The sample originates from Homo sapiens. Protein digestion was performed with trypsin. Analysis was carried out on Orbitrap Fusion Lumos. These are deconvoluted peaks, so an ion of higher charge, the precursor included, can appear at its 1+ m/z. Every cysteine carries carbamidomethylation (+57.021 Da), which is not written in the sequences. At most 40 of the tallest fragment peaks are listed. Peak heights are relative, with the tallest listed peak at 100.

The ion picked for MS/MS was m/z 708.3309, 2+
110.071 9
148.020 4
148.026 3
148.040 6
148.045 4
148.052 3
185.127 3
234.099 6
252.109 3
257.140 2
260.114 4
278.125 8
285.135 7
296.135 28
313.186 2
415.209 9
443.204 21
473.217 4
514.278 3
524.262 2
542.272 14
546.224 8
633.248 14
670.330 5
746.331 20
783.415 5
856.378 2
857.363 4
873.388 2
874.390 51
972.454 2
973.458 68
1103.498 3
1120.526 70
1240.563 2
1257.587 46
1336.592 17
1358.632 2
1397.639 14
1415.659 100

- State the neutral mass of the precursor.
  1414.647 Da; that is (m/z − 1.00728) times 2.

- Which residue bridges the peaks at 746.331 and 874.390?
  The peaks are 128.059 apart, matching glutamine (Q) with residue mass 128.059.

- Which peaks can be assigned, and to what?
  y1 at 185.127 | y2 at 313.186 | y3 at 473.217 | y4 at 633.248 | y5 at 746.331 | y6 at 874.390 | y7 at 973.458 | y8 at 1120.526 | y9 at 1257.587 | y10 at 1358.632 | b3 at 296.135 | b4 at 443.204 | b5 at 542.272 | b6 at 670.330 | b7 at 783.415 | y6-NH3 at 857.363 | y8-NH3 at 1103.498 | y9-NH3 at 1240.563 | b3-H2O at 278.125 | b5-H2O at 524.262 | a4 at 415.209 | a5 at 514.278 | precursor at 1415.659 | internal HF-CO at 257.140 | internal HF at 285.135 | imm. H at 110.071

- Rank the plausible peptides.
  GTHFVQLCCQR[+10.0083], 99%

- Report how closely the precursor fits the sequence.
  Using the theoretical m/z of 708.3309, one obtains an error of -0.1 ppm.

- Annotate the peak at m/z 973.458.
  That peak, m/z 973.458, is y7: the last 7 residues (VQLCCQR), charge 1+.

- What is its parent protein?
  Methylcrotonoyl-CoA carboxylase beta chain, mitochondrial (MCCC2, Q9HCC0), residues 384 to 394.

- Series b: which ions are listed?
  b3, b4, b5, b6 and b7.